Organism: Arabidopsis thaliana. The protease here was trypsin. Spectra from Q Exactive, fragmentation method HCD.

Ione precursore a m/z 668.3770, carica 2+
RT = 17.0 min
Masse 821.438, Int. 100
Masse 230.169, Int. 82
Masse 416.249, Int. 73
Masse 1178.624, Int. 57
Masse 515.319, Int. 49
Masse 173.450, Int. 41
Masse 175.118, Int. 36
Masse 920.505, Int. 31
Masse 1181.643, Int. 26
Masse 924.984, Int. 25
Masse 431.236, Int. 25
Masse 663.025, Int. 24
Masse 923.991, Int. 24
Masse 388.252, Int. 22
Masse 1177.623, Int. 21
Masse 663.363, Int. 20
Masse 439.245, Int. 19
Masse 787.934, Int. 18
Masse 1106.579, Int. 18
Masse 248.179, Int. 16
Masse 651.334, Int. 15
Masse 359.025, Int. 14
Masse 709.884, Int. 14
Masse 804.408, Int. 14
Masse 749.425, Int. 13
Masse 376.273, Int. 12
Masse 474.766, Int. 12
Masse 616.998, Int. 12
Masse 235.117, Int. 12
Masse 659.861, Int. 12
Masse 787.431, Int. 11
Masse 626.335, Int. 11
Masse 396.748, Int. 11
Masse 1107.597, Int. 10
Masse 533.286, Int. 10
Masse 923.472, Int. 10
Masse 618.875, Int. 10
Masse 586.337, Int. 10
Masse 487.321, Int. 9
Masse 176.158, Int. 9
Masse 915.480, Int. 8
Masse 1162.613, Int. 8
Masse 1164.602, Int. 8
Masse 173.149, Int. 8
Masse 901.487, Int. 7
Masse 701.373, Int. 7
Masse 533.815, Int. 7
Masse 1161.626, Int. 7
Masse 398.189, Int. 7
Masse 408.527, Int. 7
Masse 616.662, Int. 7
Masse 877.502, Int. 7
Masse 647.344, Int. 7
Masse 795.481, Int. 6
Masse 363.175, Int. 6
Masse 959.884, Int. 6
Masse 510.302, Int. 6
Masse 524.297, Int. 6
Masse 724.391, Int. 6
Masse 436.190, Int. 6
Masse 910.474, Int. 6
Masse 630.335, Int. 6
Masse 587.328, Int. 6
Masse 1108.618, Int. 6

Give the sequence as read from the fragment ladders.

The 2+ precursor at m/z 668.3770 corresponds to a neutral mass of 1334.739 Da.

Start at 19.018 (water plus a proton) and follow the y series from the C-terminus:
y1 175.118: +156.100 = R
y 587.328: +412.210 = a gap (residues unknown)
y 724.391: +137.063 = H
y 821.438: +97.047 = P
y 920.505: +99.067 = V
Subtract the last y ion from the whole peptide (MH+): 415.24 = W with the terminal +229.16

The b ladder begins at 1.007 (a proton) and is read from the N-terminus:
b1 416.249: +415.242 = W with the terminal +229.16
b2 515.319: +99.070 = V
b4 749.425: +234.106 = a mass that would fit A + Y, or F + S, or H + P
b5 877.502: +128.077 = Q

From b 877.502, y 175.118 and the neutral mass: 284.13 = a mass that would fit F + H

These steps get as far as [TMT6plex]-WVPHQ(284.13 Da)R, leaving the gaps open.

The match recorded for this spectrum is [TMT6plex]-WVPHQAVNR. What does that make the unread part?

284.13: AVN, 284.148 by calculation
Its calculated mass is 1334.741 Da, and the precursor gives 1334.739.

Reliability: 99%
Interpreted peaks: [(175.12, "y(1)"), (230.17, "intact tag"), (363.18, "int(PHQ)"), (388.25, "a(1)"), (416.25, "b(1)"), (439.25, "b(5)²⁺"), (474.77, "b(6)²⁺"), (487.32, "a(2)"), (515.32, "b(2)"), (524.30, "b(7)²⁺"), (533.29, "int(PHQAV)"), (587.33, "y(5)"), (659.86, "precursor-NH3²⁺"), (724.39, "y(6)"), (749.43, "b(4)"), (804.41, "y(7)-NH3"), (821.44, "y(7)"), (877.50, "b(5)"), (920.51, "y(8)"), (1161.63, "b(8)")]